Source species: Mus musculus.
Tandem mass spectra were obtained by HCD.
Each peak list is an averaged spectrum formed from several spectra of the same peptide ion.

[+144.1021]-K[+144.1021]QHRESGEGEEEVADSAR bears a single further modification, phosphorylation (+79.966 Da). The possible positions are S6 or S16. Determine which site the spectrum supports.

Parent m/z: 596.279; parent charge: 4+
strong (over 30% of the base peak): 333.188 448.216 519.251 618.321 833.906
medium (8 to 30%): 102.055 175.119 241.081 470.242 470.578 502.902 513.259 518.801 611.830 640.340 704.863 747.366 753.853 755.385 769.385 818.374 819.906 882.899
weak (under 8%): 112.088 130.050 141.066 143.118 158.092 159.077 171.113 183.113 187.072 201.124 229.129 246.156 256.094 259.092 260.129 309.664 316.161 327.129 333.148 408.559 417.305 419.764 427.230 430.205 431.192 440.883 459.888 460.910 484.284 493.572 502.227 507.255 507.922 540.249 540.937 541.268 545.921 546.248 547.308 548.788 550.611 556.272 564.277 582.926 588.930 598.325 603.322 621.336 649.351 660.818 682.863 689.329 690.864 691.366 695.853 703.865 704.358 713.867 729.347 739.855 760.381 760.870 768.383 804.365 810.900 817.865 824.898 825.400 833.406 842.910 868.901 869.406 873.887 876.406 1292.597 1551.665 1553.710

Result: site S6, [+144.1021]-K[+144.1021]QHRES[+79.9663]GEGEEEVADSAR. When tested against y_3 at 333.188, y_4 at 448.216 and y_6 at 618.321, the placement at S6 holds and the placement at S16 does not.

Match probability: 0.99
Identified fragments: imm. E (102.055) | imm. R-NH3 (112.088) | internal-SA-H2O (141.066) | internal-VA-CO (143.118) | y_1-NH3 (158.092) | internal-SA (159.077) | internal-VA (171.113) | y_1 (175.119) | internal-GE (187.072) | y_2-NH3 (229.129) | internal-EE-H2O (241.081) | y_2 (246.156) | internal-EE (259.092) | y_5++ (260.129) | y_6++ (309.664) | y_3-NH3 (316.161) | y_3 (333.188) | b_1 (417.305) | b_4++ (419.764) | y_4-H2O (430.205) | y_4-NH3 (431.192) | b_8+++ (440.883) | y_4 (448.216) | b_9+++ (459.888) | b_5++ (484.284) | y_5-NH3 (502.227) | b_10+++ (502.902) | b_6-H3PO4++ (518.801) | y_5 (519.251) | b_11+++ (545.921) | b_11+++ isotope (546.248) | b_7-H3PO4++ (547.308) | b_12+++ (588.930) | b_8-H3PO4++ (611.830) | y_6 (618.321) | b_9-H3PO4++ (640.340) | b_8++ (660.818) | b_9++ (689.329) | b_10-H3PO4++ (704.863) | y_7-H2O (729.347) | y_7 (747.366) | b_10++ (753.853) | b_11-H3PO4++ (769.385) | b_11++ (818.374) | b_12-H3PO4++ (833.906) | b_12-H2O++ (873.887) | y_8 (876.406) | b_12++ (882.899)